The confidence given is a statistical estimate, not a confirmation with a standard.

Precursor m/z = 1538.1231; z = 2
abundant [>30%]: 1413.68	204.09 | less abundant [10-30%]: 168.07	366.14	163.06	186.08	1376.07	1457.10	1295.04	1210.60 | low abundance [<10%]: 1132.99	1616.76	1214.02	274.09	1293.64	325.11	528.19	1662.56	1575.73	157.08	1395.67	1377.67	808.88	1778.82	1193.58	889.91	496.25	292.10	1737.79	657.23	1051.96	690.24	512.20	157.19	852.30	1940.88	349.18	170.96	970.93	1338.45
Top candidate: GELNSTLFSSR, glycosylated (about 1865 Da of glycan, composition uncertain) 0.90
Measured neutral mass: 3074.232 Da
Assignments: y3 349.18, y4 496.25, oxonium HexNAc-2H2O 168.07, oxonium HexNAc-H2O 186.08, oxonium HexNAc 204.09, oxonium HexHexNAc 366.14, oxonium Hex2HexNAc 528.19, Y2++ 808.88, Y3++ 889.91, Y4++ 970.93, Y5++ 1051.96, Y0 1210.60, Y1 1413.68, Y2 1616.76, Y3 1778.82, Y4 1940.88

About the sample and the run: Digestion enzyme: trypsin. Tandem mass spectra were obtained by HCD.